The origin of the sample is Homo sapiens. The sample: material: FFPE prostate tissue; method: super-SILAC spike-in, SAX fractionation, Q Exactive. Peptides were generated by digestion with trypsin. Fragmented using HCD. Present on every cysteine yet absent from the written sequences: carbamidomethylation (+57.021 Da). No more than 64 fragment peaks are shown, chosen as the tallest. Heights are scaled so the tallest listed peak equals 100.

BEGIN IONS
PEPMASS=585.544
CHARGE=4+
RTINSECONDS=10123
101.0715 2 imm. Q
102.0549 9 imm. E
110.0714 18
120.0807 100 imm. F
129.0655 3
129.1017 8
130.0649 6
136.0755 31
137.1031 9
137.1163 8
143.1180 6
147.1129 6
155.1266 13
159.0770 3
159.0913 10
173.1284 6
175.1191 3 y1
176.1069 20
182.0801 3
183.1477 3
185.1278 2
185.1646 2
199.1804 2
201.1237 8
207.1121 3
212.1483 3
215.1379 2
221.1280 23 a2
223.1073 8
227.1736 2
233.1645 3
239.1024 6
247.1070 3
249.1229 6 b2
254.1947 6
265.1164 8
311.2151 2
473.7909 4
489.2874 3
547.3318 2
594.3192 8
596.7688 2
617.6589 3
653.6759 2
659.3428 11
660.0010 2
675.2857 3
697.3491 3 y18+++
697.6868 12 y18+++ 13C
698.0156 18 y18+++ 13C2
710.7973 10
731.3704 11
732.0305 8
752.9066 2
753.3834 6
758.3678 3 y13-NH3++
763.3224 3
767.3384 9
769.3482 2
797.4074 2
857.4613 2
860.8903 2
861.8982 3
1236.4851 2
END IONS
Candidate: FTDAKRSLLQTESDAEELER isolated at M+1, low, 60% / something else, low, 40%
Observed mass: 2338.147 Da (M+1 peak)